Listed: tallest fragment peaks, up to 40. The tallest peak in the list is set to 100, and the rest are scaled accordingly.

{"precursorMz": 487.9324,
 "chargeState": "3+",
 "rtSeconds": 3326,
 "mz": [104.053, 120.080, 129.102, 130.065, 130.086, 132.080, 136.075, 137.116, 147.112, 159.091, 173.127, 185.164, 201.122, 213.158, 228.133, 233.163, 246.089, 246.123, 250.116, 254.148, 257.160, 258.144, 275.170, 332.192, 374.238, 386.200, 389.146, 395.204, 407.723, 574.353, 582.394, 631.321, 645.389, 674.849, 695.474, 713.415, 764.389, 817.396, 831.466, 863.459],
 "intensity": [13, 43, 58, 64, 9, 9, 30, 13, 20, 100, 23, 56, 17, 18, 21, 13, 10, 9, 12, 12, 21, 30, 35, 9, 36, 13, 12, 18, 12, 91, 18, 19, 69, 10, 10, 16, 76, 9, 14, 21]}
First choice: IKNMGSWASLVQK, probability 0.99
Monoisotopic mass: 1460.7810 Da; Mass error: -3.8 ppm; Source protein: Bromodomain-containing protein 4 (BRD4, O60885); Neutral mass: 1460.775 Da
Annotated peaks:
ion	m/z
Imm-M	104.053
y1-H2O	129.102
y1-NH3	130.086
y1	147.112
Imm-W	159.091
internal SL-CO	173.127
internal LV-CO	185.164
internal SL	201.122
internal LV	213.158
internal VQ	228.133
internal NM	246.089
y2-H2O	257.160
y2-NH3	258.144
y2	275.170
y3	374.238
y7-NH3++	407.723
y5	574.353
b6	631.321
y6	645.389
y12++	674.849
b7	817.396
y7	831.466

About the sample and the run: The sample material stems from Homo sapiens. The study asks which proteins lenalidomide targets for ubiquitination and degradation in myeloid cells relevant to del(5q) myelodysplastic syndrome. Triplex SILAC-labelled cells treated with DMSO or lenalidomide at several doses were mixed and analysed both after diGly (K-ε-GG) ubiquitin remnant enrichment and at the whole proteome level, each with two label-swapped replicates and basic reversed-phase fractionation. Experimental condition: extract: whole proteome; method: triplex SILAC (light/medium/heavy), basic reversed-phase fractionation, Q Exactive; silac mix: light lenalidomide 1 uM, medium lenalidomide 10 uM, heavy DMSO; fraction: 22. The digesting enzyme was trypsin. Fragmentation | HCD.